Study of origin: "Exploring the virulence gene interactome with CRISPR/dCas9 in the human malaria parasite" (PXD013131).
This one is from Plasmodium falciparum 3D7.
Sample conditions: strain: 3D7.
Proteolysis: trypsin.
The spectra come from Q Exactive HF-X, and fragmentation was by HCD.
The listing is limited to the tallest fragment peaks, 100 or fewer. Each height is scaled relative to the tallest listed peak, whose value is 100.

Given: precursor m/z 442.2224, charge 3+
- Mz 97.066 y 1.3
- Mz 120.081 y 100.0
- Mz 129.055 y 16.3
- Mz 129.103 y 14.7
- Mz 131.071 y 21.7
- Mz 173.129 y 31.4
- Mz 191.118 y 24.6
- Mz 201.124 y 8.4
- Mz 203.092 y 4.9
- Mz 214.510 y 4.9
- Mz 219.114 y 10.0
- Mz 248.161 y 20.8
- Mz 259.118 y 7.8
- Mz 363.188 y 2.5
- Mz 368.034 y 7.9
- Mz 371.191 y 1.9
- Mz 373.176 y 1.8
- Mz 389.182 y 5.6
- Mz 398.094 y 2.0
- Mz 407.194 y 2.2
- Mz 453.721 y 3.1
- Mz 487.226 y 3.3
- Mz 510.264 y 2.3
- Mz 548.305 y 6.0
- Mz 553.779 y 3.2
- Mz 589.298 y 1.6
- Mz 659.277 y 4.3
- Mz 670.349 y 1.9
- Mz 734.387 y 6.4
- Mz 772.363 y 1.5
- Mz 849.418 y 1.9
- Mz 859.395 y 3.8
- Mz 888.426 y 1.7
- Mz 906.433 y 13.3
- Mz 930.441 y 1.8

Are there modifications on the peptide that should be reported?
None.

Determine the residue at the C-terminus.
The residue is lysine (K).

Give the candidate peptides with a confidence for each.
FASLGDWGKDTK
Estimated probability: 99%

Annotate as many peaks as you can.
imm(F) (120.081) | internal SL-CO (173.129) | a2 (191.118) | y2 (248.161) | y1-H2O (129.103) | y8 (906.433) | b2 (219.114) | internal SL (201.124) | y6 (734.387) | y5 (548.305) | y10^2+ (553.779) | y8^2+ (453.721) | y3 (363.188) | y9^2+ (510.264) | y7 (849.418) | y8-H2O (888.426) | y11^2+ (589.298)

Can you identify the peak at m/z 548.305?
The identity of the m/z 548.305 peak is y5: the last 5 residues (GKDTK), charge 1+.

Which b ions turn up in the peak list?
b2.

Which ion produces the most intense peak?
That peak, m/z 120.081, is imm(F): the immonium ion of phenylalanine.

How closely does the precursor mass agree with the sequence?
Calculated m/z 442.2226 implies an error of -0.4 ppm.